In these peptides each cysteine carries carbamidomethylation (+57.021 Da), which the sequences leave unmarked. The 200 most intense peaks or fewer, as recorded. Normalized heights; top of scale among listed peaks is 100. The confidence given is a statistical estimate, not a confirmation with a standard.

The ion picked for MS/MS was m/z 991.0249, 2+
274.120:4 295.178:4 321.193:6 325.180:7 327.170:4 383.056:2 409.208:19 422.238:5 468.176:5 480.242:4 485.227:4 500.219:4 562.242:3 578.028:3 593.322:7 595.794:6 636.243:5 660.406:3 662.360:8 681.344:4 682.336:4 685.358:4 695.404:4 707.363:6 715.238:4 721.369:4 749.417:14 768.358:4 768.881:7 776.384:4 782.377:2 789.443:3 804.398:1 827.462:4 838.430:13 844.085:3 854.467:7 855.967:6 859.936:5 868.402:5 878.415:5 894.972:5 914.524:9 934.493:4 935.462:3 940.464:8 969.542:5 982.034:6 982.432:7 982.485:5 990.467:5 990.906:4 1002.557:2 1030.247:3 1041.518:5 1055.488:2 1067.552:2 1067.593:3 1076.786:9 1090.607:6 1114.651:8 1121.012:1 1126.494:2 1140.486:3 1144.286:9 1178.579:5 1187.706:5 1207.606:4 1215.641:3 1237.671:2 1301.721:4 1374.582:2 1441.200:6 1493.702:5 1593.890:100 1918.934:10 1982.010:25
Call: LCNPPVN[Deamidated]AISPTVITEVR
Probability: 35%
Peak annotations: 1593.890: y15 | 409.208: internal PPVN[Deamidated] | 914.524: y8 | 1114.651: y10 | 854.467: y16²⁺ | 982.034: p-H2O²⁺ | 274.120: b2 | 934.493: y17²⁺ | 681.344: b6 | 485.227: b4

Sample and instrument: Taxon: Mus musculus. Experimental condition: material: sperm from caudal epididymis; time: 8 weeks old; multiplexed genotypes: Tmem232 knockout and wild type. The protease used was trypsin. The spectra were recorded on timsTOF Pro. Peaks come from MaxQuant's processed lists, in which most multiply charged fragments are given as 1+.